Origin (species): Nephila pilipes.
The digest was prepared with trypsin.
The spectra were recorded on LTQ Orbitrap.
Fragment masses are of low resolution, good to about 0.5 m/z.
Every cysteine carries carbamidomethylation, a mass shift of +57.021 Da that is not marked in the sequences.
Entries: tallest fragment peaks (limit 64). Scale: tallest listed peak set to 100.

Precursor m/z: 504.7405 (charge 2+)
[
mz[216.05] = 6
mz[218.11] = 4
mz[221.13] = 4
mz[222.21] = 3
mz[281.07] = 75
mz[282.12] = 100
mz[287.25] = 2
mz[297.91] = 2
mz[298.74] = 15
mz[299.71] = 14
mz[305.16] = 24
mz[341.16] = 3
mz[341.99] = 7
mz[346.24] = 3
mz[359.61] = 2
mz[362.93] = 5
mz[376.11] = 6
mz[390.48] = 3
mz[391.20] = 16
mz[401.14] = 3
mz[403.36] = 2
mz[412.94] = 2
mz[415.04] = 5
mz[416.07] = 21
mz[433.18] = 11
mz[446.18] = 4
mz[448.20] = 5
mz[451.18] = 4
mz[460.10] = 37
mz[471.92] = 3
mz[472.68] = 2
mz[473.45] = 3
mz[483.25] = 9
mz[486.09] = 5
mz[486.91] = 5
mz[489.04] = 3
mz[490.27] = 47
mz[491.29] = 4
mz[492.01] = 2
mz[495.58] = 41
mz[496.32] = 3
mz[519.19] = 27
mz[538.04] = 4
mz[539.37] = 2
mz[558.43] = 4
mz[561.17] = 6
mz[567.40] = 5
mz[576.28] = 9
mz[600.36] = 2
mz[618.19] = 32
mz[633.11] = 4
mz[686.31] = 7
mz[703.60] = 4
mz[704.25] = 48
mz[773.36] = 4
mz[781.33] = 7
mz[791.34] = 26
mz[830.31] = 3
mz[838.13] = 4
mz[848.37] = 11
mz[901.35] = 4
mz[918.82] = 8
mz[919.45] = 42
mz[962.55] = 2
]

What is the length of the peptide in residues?
13 residues.

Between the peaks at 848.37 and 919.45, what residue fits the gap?
The observed gap, 71.08, agrees with the residue mass of alanine (A), 71.04.

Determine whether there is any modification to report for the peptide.
No modification to report.

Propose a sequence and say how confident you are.
GIGYGAGGASGAA (firm, 99%)

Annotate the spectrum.
y3	218.11
y4	305.16
y5	376.11
b4	391.20
y6	433.18
b5	448.20
y7	490.27
prec-H2O²⁺	495.58
b6	519.19
y8	561.17
b7	576.28
y9	618.19
b9-H2O	686.31
b9	704.25
b10-H2O	773.36
y10	781.33
b10	791.34
b11-H2O	830.31
b11	848.37
b12-H2O	901.35
b12	919.45

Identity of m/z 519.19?
You are looking at b6 at m/z 519.19, which corresponds to the first 6 residues (GIGYGA), charge 1+.

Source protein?
Major ampullate spidroin 3B variant 1 (MaSp3B1, A0A8X6QY90), residues 245 to 257.

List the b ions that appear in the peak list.
b4, b5, b6, b7, b9, b10, b11 and b12.